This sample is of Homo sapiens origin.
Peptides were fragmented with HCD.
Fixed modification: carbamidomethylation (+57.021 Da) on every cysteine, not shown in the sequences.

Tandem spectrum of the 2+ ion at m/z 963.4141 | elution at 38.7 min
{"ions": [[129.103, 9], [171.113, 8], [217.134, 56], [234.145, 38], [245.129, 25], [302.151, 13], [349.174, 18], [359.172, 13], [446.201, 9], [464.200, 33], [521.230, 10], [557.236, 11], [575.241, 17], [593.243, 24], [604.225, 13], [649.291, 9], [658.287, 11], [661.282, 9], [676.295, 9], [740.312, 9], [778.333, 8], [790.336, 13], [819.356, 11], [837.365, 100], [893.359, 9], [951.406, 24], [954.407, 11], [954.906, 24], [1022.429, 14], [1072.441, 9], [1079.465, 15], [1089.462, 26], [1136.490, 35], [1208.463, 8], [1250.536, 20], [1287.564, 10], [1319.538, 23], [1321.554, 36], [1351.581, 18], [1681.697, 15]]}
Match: PFGGSETNGGANPFEDDSK 99%
Elemental formula: C81H116N22O33
Monoisotopic mass: 1924.8075 Da
Precursor mass error: +3.2 ppm
Explained intensity: 79%
Bond coverage: 15 of 18
Fragment matches: 234.145 -> y2 +SK, 349.174 -> y3 +D, 464.200 -> y4 +D, 593.243 -> y5 +E, 740.312 -> y6 +F, 837.365 -> y7 +P, 951.406 -> y8 +N, 1079.465 -> y10 +GA, 1136.490 -> y11 +G, 1250.536 -> y12 +N, 1351.581 -> y13 +T, 1681.697 -> y17, 245.129 -> b2 +PF, 302.151 -> b3 +G, 359.172 -> b4 +G, 446.201 -> b5 +S, 676.295 -> b7 +ET, 790.336 -> b8 +N, 1089.462 -> b12, 129.103 -> y1-H2O, 819.356 -> y7-H2O, 557.236 -> b6-H2O, 658.287 -> b7-H2O, 1072.441 -> b12-NH3, 217.134 -> a2, 954.407 -> precursor-H2O²⁺, 954.906 -> precursor-NH3²⁺, 604.225 -> internal PFEDD